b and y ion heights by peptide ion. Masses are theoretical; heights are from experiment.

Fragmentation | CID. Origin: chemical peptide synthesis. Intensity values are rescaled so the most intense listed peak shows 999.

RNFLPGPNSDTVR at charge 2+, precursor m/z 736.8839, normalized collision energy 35
271.151		105 = b2+
274.187		78 = y2+
343.193		32 = b6++
346.172		41 = y6++
375.235		736 = y3+
418.220		149 = b3+
423.209		126 = y8++
490.262		91 = y4+
492.257		135 = b9++
528.278		87 = y10++
531.304		481 = b4+
549.770		201 = b10++
577.294		126 = y5+
600.294		116 = b11++
601.812		39 = y11++
628.357		150 = b5+
685.378		304 = b6+
691.337		557 = y6+
782.431		76 = b7+
788.390		100 = y7+
845.411		85 = y8+
896.474		94 = b8+
942.464		395 = y9+
1055.548		102 = y10+
1098.533		999 = b10+
1199.580		72 = b11+
1202.616		101 = y11+
1298.649		327 = b12+
1316.659		155 = y12+

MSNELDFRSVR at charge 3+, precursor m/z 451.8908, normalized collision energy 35
175.119		6 = y1+
219.080		59 = b2+
259.164		3 = y4++
274.187		1 = y2+
332.698		999 = y5++
333.123		263 = b3+
361.219		7 = y3+
390.212		38 = y6++
446.754		54 = y7++
462.165		18 = b4+
497.227		1 = b8++
511.275		70 = y8++
517.320		2 = y4+
540.743		5 = b9++
568.296		592 = y9++
575.249		15 = b5+
590.277		3 = b10++
611.812		951 = y10++
664.389		8 = y5+
690.276		172 = b6+
779.416		1 = y6+
892.500		1 = y7+

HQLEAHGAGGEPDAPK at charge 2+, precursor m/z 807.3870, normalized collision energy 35
244.166		142 = y2+
266.125		131 = b2+
315.203		331 = y3+
379.209		41 = b3+
421.206		5 = y9++
430.230		13 = y4+
451.217		28 = b9++
479.728		30 = b10++
508.251		215 = b4+
527.282		791 = y5+
544.249		22 = b11++
553.765		21 = y12++
579.289		323 = b5+
618.286		30 = y13++
650.289		208 = b13++
656.325		34 = y6+
674.828		148 = y14++
685.808		302 = b14++
713.346		113 = y7+
716.347		687 = b6+
734.334		133 = b15++
738.857		413 = y15++
770.368		407 = y8+
773.369		207 = b7+
841.405		177 = y9+
844.406		305 = b8+
898.427		688 = y10+
901.427		100 = b9+
958.449		88 = b10+
1035.485		608 = y11+
1087.492		999 = b11+
1106.522		409 = y12+
1184.544		7 = b12+
1235.565		272 = y13+
1299.571		716 = b13+
1348.649		806 = y14+
1370.608		567 = b14+
1467.661		32 = b15+
1476.708		16 = y15+

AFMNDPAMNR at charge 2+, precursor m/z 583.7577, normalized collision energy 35
175.119		17 = y1+
219.113		178 = b2+
289.162		166 = y2+
294.650		12 = y5++
350.153		129 = b3+
352.163		4 = y6++
409.185		15 = y7++
420.202		127 = y3+
464.196		122 = b4+
474.705		999 = y8++
491.239		44 = y4+
548.239		115 = y9++
579.223		6 = b5+
588.292		256 = y5+
676.276		14 = b6+
703.319		371 = y6+
747.313		60 = b7+
817.362		679 = y7+
878.354		114 = b8+
948.403		484 = y8+
992.396		39 = b9+

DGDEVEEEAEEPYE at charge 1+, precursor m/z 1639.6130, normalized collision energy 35
516.194		6 = b5+
537.219		6 = y4+
645.236		19 = b6+
737.299		12 = y6+
774.279		35 = b7+
866.341		14 = y7+
903.321		110 = b8+
974.359		133 = b9+
995.384		13 = y8+
1103.401		245 = b10+
1124.427		8 = y9+
1223.495		3 = y10+
1232.444		999 = b11+
1329.496		14 = b12+
1352.538		4 = y11+
1492.560		107 = b13+
1524.586		5 = y13+

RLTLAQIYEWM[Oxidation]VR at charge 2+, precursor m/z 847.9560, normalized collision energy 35
270.192		9 = b2+
274.187		16 = y2+
342.214		17 = b6++
371.240		16 = b3+
398.756		8 = b7++
421.223		7 = y3+
450.208		3 = y6++
480.287		21 = b8++
484.324		20 = b4+
506.750		16 = y7++
544.809		126 = b9++
555.361		37 = b5+
606.298		17 = y9++
607.302		382 = y4+
637.848		33 = b10++
683.420		72 = b6+
713.363		17 = y11++
736.345		32 = y5+
760.900		14 = b12++
769.905		39 = y12++
796.504		149 = b7+
899.408		41 = y6+
959.567		128 = b8+
1012.492		27 = y7+
1088.610		999 = b9+
1140.551		37 = y8+
1211.588		36 = y9+
1274.689		134 = b10+
1324.672		22 = y10+
1421.725		61 = b11+
1425.719		11 = y11+
1520.793		105 = b12+
1538.804		54 = y12+

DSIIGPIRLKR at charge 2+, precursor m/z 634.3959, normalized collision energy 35
203.066		2 = b2+
303.214		5 = y2+
316.150		18 = b3+
343.245		1 = y5++
391.772		12 = y6++
416.298		16 = y3+
420.282		27 = y7++
429.234		5 = b4+
476.824		40 = y8++
483.293		1 = b9++
486.256		50 = b5+
533.366		17 = y9++
547.340		6 = b10++
572.399		10 = y4+
576.882		999 = y10++
583.309		4 = b6+
685.483		5 = y5+
696.393		5 = b7+
782.536		13 = y6+
839.557		34 = y7+
852.494		15 = b8+
952.641		11 = y8+
965.578		9 = b9+
1065.725		2 = y9+
1093.673		227 = b10+

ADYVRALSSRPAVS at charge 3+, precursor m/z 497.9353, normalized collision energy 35
187.071		113 = b2+
205.118		20 = y2+
265.158		2 = y5++
276.155		3 = y3+
303.156		9 = b5++
308.674		5 = y6++
338.674		31 = b6++
350.135		49 = b3+
352.190		45 = y7++
373.208		106 = y4+
395.216		425 = b7++
408.732		15 = y8++
438.732		97 = b8++
444.251		23 = y9++
449.203		28 = b4+
482.248		16 = b9++
522.301		123 = y10++
529.309		62 = y5+
560.299		178 = b10++
571.836		192 = y11++
605.304		25 = b5+
608.825		9 = b11++
616.341		132 = y6+
644.344		364 = b12++
653.367		663 = y12++
676.341		83 = b6+
693.878		999 = b13++
703.373		425 = y7+
710.881		125 = y13++
789.425		42 = b7+
816.457		6 = y8+
876.457		5 = b8+
887.495		4 = y9+
963.489		1 = b9+
1043.596		1 = y10+

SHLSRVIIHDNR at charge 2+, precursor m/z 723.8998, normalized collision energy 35
225.098		33 = b2+
289.162		522 = y2+
338.182		32 = b3+
340.696		5 = b6++
384.212		5 = y6++
397.238		2 = b7++
404.189		24 = y3+
425.214		8 = b4+
453.780		6 = b8++
511.796		5 = y8++
522.309		11 = b9++
541.248		47 = y4+
555.312		12 = y9++
579.823		21 = b10++
581.315		37 = b5+
611.854		16 = y10++
636.844		36 = b11++
654.332		57 = y5+
680.384		39 = b6+
767.416		43 = y6+
793.468		61 = b7+
866.484		48 = y7+
906.552		87 = b8+
1022.585		2 = y8+
1043.611		62 = b9+
1109.617		4 = y9+
1158.638		999 = b10+
1222.702		1 = y10+
1272.681		53 = b11+

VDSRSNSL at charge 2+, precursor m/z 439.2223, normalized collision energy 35
132.102		133 = y1+
215.103		335 = b2+
219.134		368 = y2+
273.138		29 = b5++
302.135		43 = b3+
330.159		153 = b6++
332.175		11 = y6++
333.177		158 = y3+
373.675		999 = b7++
420.209		121 = y4+
458.236		146 = b4+
545.268		115 = b5+
576.310		82 = y5+
659.311		674 = b6+
663.342		715 = y6+
746.343		321 = b7+
778.369		303 = y7+

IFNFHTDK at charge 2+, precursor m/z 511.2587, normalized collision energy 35
147.113		11 = y1+
261.160		190 = b2+
262.140		67 = y2+
324.161		6 = y5++
330.169		7 = b5++
363.187		111 = y3+
375.203		74 = b3+
381.182		81 = y6++
438.206		16 = b7++
454.717		365 = y7++
500.246		124 = y4+
522.271		13 = b4+
647.315		199 = y5+
659.330		80 = b5+
760.378		74 = b6+
761.358		999 = y6+
875.405		123 = b7+
908.426		184 = y7+